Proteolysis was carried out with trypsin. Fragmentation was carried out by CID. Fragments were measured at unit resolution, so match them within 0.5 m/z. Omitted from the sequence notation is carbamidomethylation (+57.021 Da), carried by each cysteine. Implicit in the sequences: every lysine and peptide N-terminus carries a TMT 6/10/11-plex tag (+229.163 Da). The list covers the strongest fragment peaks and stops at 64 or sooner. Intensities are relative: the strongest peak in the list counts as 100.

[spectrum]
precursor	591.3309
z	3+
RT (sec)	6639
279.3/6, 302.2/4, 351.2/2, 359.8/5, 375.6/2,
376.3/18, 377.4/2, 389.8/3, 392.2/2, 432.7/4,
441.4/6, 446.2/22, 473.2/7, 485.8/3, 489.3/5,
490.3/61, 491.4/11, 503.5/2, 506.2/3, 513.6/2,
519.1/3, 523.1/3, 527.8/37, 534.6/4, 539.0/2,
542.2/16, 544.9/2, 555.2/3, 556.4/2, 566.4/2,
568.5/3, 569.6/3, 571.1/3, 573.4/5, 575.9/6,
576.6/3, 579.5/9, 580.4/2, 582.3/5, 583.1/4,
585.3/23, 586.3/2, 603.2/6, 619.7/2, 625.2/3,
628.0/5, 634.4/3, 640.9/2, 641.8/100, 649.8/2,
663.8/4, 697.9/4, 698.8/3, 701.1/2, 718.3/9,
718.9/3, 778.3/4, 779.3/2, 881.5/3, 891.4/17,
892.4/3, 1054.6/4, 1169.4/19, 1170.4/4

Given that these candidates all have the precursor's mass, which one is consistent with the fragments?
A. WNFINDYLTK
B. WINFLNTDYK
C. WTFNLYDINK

Final answer: C, WTFNLYDINK. Matching b and y ions: 3 for A, 3 for B and 14 for C.

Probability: 99%
Identified fragments:
  376.3 y1
  490.3 y2
  603.2 y3
  718.3 y4
  881.5 y5
  778.3 b4
  891.4 b5
  446.2 b5^2
  1054.6 b6
  527.8 b6^2
  1169.4 b7
  641.8 b8^2
  473.2 y2-NH3
  377.4 y1 M+1
  491.4 y2 M+1
  779.3 b4 M+1
  892.4 b5 M+1
  1170.4 b7 M+1